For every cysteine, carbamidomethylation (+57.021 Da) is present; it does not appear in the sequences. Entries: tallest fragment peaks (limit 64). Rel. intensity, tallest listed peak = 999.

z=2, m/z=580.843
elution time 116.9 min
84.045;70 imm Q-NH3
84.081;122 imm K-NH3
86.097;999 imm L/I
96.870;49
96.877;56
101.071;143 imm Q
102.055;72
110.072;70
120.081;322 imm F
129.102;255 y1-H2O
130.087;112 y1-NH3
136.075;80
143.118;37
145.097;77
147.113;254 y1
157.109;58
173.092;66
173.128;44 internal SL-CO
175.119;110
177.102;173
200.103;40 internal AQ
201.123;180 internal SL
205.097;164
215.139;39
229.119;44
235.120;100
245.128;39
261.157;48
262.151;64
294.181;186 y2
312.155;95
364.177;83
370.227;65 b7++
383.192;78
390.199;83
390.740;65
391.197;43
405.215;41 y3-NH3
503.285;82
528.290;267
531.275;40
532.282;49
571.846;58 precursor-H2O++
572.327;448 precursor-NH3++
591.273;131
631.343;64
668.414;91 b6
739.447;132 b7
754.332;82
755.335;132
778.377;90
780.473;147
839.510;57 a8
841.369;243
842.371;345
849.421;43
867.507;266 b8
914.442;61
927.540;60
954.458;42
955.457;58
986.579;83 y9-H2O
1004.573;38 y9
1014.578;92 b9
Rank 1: RPTSLLAQFK
Probability: 0.99
Elemental formula: C53H89N15O14; Intensity explained: 52%; Bonds covered: 5 of 9; Neutral mass: 1159.671 Da; Residues the ladder does not order: P2-L6

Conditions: The sample: organism: Synechococcus; treatment: cyanophage infection. Proteins were digested with trypsin. MS instrument: Q Exactive | fragmentation: HCD.